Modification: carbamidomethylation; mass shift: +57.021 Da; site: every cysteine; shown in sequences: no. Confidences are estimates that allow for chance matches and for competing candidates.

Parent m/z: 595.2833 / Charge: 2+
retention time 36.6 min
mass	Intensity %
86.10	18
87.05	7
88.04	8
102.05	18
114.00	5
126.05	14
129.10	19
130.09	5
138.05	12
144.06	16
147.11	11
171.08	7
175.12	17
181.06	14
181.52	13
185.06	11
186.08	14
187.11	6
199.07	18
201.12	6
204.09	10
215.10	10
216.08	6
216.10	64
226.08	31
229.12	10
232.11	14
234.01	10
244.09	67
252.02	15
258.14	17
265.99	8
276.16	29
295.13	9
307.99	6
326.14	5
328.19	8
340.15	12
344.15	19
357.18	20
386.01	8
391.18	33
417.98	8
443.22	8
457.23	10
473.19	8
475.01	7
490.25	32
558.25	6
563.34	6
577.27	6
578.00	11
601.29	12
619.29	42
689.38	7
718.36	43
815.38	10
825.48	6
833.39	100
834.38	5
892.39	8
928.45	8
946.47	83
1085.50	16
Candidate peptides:
1) NEIDVEVDEK - confident, 99%
Mods: none; Formula: C49H80N12O22; Precursor mass error: +0.9 ppm; Explained intensity: 71%; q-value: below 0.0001; Source protein: Hexokinase (HXK, Q969A8); Observed mass: 1188.552 Da
Marked peaks: Imm-L/I = 86.10, a1 = 87.05, Imm-D = 88.04, Imm-E = 102.05, y1-H2O = 129.10, y1-NH3 = 130.09, y1 = 147.11, int. DV-CO = 187.11, int. ID-CO = 201.12, int. DV = 215.10, a2 = 216.10, b2-H2O = 226.08, int. ID = 229.12, b2 = 244.09, y2-H2O = 258.14, y2 = 276.16, int. DVE-H2O = 326.14, int. IDV = 328.19, b3-NH3 = 340.15, int. DVE = 344.15, b3 = 357.18, y3 = 391.18, int. DVEV = 443.22, int. EIDV = 457.23, int. EVDE = 473.19, y4 = 490.25, y5-H2O = 601.29, y5 = 619.29, y6 = 718.36, y7-H2O = 815.38, y7 = 833.39, y8 = 946.47

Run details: The sample was obtained from Toxoplasma gondii ME49. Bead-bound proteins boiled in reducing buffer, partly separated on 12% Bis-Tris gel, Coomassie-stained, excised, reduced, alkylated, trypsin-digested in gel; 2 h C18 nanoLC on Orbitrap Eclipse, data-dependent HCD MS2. Sample conditions: strain: ME49; extract: in-gel tryptic digest. Proteins were proteolysed with trypsin. The mass spectrometer used for acquisition was Orbitrap Eclipse.